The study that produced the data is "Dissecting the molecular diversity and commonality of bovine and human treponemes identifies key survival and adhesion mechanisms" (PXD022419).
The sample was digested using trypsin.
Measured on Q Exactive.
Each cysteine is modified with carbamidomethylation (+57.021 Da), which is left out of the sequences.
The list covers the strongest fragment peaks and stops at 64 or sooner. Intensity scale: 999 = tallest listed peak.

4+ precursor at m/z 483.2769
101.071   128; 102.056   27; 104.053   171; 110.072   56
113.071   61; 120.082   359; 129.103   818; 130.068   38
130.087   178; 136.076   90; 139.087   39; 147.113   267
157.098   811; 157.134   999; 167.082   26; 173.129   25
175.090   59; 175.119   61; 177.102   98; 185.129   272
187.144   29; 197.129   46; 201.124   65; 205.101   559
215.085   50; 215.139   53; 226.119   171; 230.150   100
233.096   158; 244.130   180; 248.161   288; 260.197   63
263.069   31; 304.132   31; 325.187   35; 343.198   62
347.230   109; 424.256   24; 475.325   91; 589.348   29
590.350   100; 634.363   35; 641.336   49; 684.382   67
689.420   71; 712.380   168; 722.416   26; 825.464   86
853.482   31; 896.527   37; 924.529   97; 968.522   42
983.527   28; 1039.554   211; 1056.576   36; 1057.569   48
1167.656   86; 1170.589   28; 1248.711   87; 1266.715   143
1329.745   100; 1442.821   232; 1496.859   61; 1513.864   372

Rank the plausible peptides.
1. ALTMALNRQELVDKVTK (0.99)

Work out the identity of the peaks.
101.071 is immonium Q, 102.056 is immonium E, 104.053 is immonium M, 129.103 is y1-H2O, 130.087 is y1-NH3, 147.113 is y1, 157.134 is a2, 185.129 is b2, 230.150 is y2-H2O, 248.161 is y2, 304.132 is int(TMA), 343.198 is int(VDK), 347.230 is y3, 475.325 is y4, 590.350 is y5, 689.420 is y6, 853.482 is b8-H2O, 1329.745 is y11, 1442.821 is y12, 1496.859 is y13-NH3, 1513.864 is y13

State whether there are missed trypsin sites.
Missed cleavage count: 2; located after R8 and K14.

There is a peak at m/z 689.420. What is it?
m/z 689.420 corresponds to y6, i.e. the last 6 residues (VDKVTK), charge 1+.